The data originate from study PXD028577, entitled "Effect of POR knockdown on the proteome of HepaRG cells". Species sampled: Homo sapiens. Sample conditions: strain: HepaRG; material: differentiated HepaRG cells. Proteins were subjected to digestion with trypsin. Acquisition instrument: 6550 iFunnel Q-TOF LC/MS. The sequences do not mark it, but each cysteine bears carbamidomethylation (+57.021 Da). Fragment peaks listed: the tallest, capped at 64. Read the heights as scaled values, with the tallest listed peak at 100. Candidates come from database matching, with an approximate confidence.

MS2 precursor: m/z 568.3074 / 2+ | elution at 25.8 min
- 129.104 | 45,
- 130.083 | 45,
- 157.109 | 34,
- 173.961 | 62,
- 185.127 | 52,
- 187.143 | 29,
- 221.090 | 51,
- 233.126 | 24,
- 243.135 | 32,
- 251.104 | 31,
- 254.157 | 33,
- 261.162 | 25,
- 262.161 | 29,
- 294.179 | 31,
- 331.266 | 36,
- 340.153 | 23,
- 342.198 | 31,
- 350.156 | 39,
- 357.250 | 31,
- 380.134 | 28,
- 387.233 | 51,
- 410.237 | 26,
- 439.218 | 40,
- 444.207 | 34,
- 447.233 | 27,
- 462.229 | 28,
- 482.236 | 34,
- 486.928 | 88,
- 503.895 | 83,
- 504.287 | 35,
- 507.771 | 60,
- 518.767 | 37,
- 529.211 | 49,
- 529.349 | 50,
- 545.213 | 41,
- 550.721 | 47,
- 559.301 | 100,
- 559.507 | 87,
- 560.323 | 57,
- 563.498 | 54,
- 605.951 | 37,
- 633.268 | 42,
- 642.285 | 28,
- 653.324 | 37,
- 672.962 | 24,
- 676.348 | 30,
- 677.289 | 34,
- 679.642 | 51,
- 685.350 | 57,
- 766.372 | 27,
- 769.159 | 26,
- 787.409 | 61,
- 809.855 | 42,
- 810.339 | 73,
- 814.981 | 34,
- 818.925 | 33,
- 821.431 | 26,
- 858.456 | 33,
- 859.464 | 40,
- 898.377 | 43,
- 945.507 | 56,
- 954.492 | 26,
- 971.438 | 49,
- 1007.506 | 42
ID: RPFGPVGFMK
Estimated probability: 0.90
Lower-ranked matches: none in contention
Elemental formula: C54H82N14O11S; Calculated mass: 1134.6008 Da; Precursor error: -0.5 ppm; Matched intensity: 7%; Precursor neutral mass: 1134.600 Da; Stretches of unproven order: R1-P2, F3-V6, G7-F8, M9-K10
Marked peaks: 482.236 is y4, 254.157 is b2, 858.456 is b8, 559.301 is parent-H2O++